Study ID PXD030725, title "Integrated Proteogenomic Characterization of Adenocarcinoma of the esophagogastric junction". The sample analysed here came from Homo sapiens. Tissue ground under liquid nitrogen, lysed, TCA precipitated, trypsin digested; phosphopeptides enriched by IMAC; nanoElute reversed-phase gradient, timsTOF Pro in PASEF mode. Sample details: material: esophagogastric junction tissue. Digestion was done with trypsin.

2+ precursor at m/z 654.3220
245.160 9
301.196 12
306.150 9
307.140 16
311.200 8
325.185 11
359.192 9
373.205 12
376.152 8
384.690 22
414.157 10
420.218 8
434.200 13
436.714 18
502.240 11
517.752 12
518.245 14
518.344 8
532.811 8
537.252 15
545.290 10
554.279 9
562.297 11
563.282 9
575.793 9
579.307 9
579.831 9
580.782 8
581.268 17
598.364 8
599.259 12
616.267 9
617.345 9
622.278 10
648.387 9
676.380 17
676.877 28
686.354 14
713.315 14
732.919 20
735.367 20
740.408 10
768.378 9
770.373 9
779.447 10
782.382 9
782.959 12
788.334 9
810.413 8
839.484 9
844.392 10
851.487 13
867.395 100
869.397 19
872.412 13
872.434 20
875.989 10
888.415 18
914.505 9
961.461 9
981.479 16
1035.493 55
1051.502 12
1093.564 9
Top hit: [Delta:H(2)C(2)]-FVYHLSDLC[Carbamidomethyl]K, probability 80%; or anything else, probability 20%
Measured neutral mass: 1306.629 Da
Marked peaks: 1035.493 (y(8)+); 735.367 (y(6)+); 872.434 (y(7)+); 436.714 (y(7)++); 888.415 (b(7)+); 581.268 (b(9)++); 307.140 (y(2)+); 518.245 (y(8)++); 686.354 (b(5)+); 622.278 (y(5)+); 245.160 (a(2)+); 420.218 (y(3)+)